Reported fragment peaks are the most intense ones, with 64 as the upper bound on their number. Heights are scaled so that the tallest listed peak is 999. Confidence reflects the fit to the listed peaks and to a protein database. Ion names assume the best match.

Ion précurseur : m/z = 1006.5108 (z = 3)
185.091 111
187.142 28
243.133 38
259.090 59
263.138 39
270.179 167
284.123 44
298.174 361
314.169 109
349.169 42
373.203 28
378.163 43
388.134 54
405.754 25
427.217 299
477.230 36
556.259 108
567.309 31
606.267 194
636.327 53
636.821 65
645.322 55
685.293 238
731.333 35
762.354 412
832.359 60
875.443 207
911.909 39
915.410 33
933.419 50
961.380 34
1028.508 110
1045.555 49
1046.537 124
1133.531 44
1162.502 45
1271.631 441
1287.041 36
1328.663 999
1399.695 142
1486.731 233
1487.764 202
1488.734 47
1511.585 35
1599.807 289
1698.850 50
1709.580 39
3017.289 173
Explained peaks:
y3: 349.169
y4: 477.230
y5: 606.267
y7: 762.354
y8: 875.443
y10: 1045.555
y12: 1271.631
y12²⁺: 636.327
y13: 1328.663
y14: 1399.695
y15: 1486.731
y16: 1599.807
y17: 1698.850
b2: 185.091
b3: 298.174
b4: 427.217
b5: 556.259
b6: 685.293
b7: 832.359
b8: 933.419
b10: 1133.531
b8-H2O: 915.410
b9-H2O: 1028.508
a3: 270.179
int(LE): 243.133
int(EE): 259.090
int(GPE): 284.123
int(ALE): 314.169
int(EFT): 378.163
int(EEE): 388.134
int(PEGLLG): 567.309
Potential peptides:
- [Acetyl]-AALEEEFTLSSVVLSAGPEGLLGVEQSDK - 99%
PTMs: acetylation on the N-terminus
Precursor mass error: -0.8 ppm
Share of listed intensity explained: 83%
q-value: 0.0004
Protein match: Nucleolar protein 11 (NOL11, Q9H8H0)
Residues: 2-30
Organism: Homo sapiens

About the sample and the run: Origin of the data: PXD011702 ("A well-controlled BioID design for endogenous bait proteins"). The analysed material came from Homo sapiens. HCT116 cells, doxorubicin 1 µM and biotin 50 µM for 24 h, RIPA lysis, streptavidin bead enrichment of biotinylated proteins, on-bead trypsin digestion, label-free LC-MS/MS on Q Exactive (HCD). The sample: strain: HCT116; material: cells; treatment: doxorubicin and biotin; dose: doxorubicin 1 µM; biotin 50 µM; time: 24 h; medium: McCoy's 5A with dialyzed FBS; extract: streptavidin enrichment of biotinylated proteins. The sample was digested using trypsin. Acquired on Q Exactive. The software merged each recognised isotope cluster into one peak at charge 1.